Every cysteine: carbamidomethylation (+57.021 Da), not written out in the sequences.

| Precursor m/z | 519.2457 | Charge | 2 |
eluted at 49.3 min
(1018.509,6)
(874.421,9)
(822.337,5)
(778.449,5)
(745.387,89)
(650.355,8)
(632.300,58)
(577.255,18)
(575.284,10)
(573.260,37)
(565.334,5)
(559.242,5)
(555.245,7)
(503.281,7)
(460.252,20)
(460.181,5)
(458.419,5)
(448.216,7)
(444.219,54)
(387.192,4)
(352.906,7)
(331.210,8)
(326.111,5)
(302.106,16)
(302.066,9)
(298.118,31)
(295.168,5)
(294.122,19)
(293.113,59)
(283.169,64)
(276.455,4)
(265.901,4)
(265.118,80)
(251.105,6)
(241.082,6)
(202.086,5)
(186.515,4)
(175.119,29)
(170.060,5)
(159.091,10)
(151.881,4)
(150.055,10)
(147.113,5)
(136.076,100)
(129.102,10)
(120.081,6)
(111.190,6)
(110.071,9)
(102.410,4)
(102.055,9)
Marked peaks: [(175.119, "y1"), (331.210, "y3"), (460.252, "y4"), (575.284, "y5"), (632.300, "y6"), (745.387, "y7"), (874.421, "y8"), (293.113, "b2"), (265.118, "a2"), (102.055, "immonium E"), (136.076, "immonium Y")]
Peptide: YELGDEVGR, probability 90%
Calculated monoisotopic mass: 1036.4825 Da; Precursor mass error: -5.5 ppm; Intensity explained: 52%; Bond coverage: 7 of 8; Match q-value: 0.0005; Source protein: CDPK-related kinase 5 (CRK5, Q9SCS2)

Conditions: The sample analysed here came from Arabidopsis thaliana. Recorded for this sample: strain: Columbia-0; genotype: wild type. Digestion of the proteins employed trypsin. Instrument used: Q Exactive HF. Fragmentation used: HCD.